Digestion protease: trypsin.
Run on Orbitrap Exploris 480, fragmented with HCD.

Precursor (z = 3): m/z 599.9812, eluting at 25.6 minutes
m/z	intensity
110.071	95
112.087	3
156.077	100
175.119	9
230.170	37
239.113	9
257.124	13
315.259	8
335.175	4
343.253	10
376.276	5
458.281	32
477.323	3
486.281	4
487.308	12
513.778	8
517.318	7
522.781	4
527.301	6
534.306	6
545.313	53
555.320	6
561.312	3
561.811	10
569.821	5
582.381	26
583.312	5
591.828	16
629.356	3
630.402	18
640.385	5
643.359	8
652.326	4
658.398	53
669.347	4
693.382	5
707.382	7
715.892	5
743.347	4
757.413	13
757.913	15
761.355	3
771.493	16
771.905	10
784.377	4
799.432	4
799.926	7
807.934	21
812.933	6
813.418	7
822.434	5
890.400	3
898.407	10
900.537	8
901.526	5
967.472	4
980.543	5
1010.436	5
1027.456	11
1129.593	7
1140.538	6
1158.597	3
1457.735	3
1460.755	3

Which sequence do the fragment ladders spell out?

A neutral mass of 1796.922 Da follows from the precursor at m/z 599.9812 with charge 3+.

y ladder (C-terminus first), start = water + proton (19.018):
y1 156.077: +137.059 = H
y2 257.124: +101.047 = T
y 669.347: +412.223 = a gap, left open
y 784.377: +115.030 = D
y 898.407: +114.030 = N
y 1027.456: +129.049 = E
y 1140.538: +113.082 = L/I
The last y ion falls 657.39 short of MH+, which corresponds to a gap, left open

b ions read from the N-terminal end; the starting point is a proton (1.007):
b1 343.253: +342.246 = L/I with the terminal +229.16
b2 458.281: +115.028 = D
b3 545.313: +87.032 = S
b4 658.398: +113.085 = L/I
b 1129.593: +471.195 = a gap, left open

Reading, N- to C-terminus: (+229.16)-LDSLLEND<gap 412.223>TH (unresolved stretches are given as masses). Any L could be I.

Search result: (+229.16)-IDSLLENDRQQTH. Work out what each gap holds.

412.223 = RQQ (calculated 412.218)
Total: 1796.922 Da calculated, 1796.922 Da from the precursor.

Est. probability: 0.99
Ion assignments:
110.07 immonium H
112.09 immonium R-NH3
156.08 y(1)
230.17 whole tag
239.11 y(2)-H2O
257.12 y(2)
315.26 a(1)
335.18 y(5)^2+
343.25 b(1)
458.28 b(2)
517.32 a(3)
527.30 b(3)-H2O
545.31 b(3)
630.40 a(4)
640.39 b(4)-H2O
643.36 b(9)^2+
658.40 b(4)
669.35 y(5)
707.38 b(10)^2+
784.38 y(6)
812.93 b(12)-H2O^2+
813.42 b(12)-NH3^2+
898.41 y(7)
1010.44 y(8)-NH3
1027.46 y(8)
1129.59 b(8)
1140.54 y(9)